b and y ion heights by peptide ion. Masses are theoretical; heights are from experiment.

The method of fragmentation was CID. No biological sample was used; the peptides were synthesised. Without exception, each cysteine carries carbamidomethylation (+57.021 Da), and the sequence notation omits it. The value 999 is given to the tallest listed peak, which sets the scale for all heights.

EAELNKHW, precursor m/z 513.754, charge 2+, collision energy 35
201.0870 (206) b2
205.0972 (999) y1
292.6506 (143) y4^2
330.1296 (270) b3
342.1561 (634) y2
343.1794 (127) b6^2
349.1927 (301) y5^2
411.7089 (587) b7^2
413.7140 (460) y6^2
443.2137 (127) b4
449.2325 (824) y7^2
470.2510 (507) y3
557.2566 (95) b5
584.2939 (682) y4
685.3515 (111) b6
697.3780 (698) y5
822.4105 (634) b7
826.4206 (349) y6
897.4577 (32) y7

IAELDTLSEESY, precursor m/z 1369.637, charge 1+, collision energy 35
427.2551 (20) b4
542.2820 (80) b5
614.2304 (40) y5
643.3297 (300) b6
727.3145 (70) y6
756.4138 (549) b7
828.3622 (150) y7
843.4458 (150) b8
943.3891 (90) y8
972.4884 (490) b9
1056.4731 (120) y9
1101.5310 (999) b10
1185.5157 (100) y10
1188.5630 (819) b11
1256.5529 (10) y11

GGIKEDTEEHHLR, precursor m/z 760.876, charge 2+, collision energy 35
288.2030 (110) y2
356.2292 (60) b4
425.2619 (330) y3
485.2718 (240) b5
518.7440 (10) y8^2
548.7489 (10) b10^2
562.3209 (769) y4
583.2653 (120) y9^2
600.2988 (470) b6
617.2784 (20) b11^2
647.3127 (999) y10^2
673.8204 (70) b12^2
691.3634 (460) y5
701.3464 (120) b7
703.8548 (260) y11^2
732.3655 (110) y12^2
820.4060 (250) y6
830.3890 (120) b8
921.4537 (879) y7
959.4316 (280) b9
1036.4806 (969) y8
1096.4906 (410) b10
1165.5232 (999) y9
1233.5494 (210) b11
1293.6182 (110) y10
1346.6335 (270) b12

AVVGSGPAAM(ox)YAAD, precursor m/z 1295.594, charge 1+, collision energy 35
568.3090 (20) b7
586.2177 (40) y5
639.3461 (60) b8
657.2549 (30) y6
710.3832 (160) b9
825.3447 (350) y8
857.4186 (270) b10
882.3662 (420) y9
969.3982 (150) y10
1020.4819 (350) b11
1026.4197 (849) y11
1091.5190 (639) b12
1125.4882 (619) y12
1162.5562 (999) b13
1224.5565 (20) y13

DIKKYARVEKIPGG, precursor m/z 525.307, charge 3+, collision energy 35
229.1183 (10) b2
230.1135 (210) y3
343.1976 (20) y4
357.2133 (30) b3
428.2560 (10) y8^2
438.2585 (120) b7^2
463.7745 (30) y9^2
471.2926 (20) y5
485.3082 (20) b4
487.7927 (999) b8^2
545.3062 (170) y10^2
600.3351 (20) y6
609.3537 (290) y11^2
616.3615 (80) b10^2
673.4012 (599) y12^2
875.5098 (40) b7

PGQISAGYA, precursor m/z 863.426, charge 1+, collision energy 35
283.1401 (250) b3
396.2242 (230) b4
468.2089 (20) y5
483.2562 (100) b5
554.2933 (200) b6
581.2930 (60) y6
611.3148 (150) b7
709.3515 (40) y7
766.3730 (30) y8
774.3781 (999) b8

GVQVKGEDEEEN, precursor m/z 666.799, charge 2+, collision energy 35
262.1034 (50) y2
285.1557 (400) b3
384.2242 (410) b4
391.1460 (100) y3
512.3191 (200) b5
520.1885 (70) y4
536.2513 (150) b10^2
569.3406 (50) b6
588.7544 (769) y10^2
600.7726 (999) b11^2
635.2155 (340) y5
638.2886 (20) y11^2
698.3832 (460) b7
813.4101 (220) b8
821.2795 (749) y7
942.4527 (519) b9
949.3745 (330) y8
1048.4429 (320) y9
1071.4952 (490) b10
1176.5015 (40) y10
1200.5378 (909) b11

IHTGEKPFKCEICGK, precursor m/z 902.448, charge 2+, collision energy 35
251.1503 (30) b2
352.1979 (60) b3
364.1649 (290) y3
409.2194 (20) b4
477.2490 (150) y4
519.7902 (150) b9^2
521.2465 (40) y8^2
538.2620 (250) b5
569.7728 (80) y9^2
599.8055 (10) b10^2
606.2916 (80) y5
633.8203 (90) y10^2
664.3268 (30) b11^2
666.3569 (330) b6
698.3416 (50) y11^2
720.8688 (70) b12^2
726.8524 (90) y12^2
763.4097 (40) b7
766.3222 (220) y6
777.3762 (789) y13^2
800.8842 (240) b13^2
829.3949 (350) b14^2
845.9056 (270) y14^2
894.4172 (839) y7
910.4781 (50) b8
1038.5731 (160) b9
1041.4856 (40) y8
1138.5383 (999) y9
1198.6038 (20) b10
1266.6333 (320) y10
1327.6464 (170) b11
1395.6759 (30) y11
1440.7303 (330) b12
1452.6974 (220) y12
1553.7451 (240) y13
1600.7610 (30) b13

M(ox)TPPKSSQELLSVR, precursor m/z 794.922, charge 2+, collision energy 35
361.2194 (20) y3
573.8275 (20) y10^2
587.3875 (20) y5
622.3539 (40) y11^2
670.8802 (999) y12^2
721.4041 (10) y13^2
745.3549 (100) b7
931.5208 (30) y8
1018.5527 (90) y9
1243.7004 (40) y11
1340.7533 (50) y12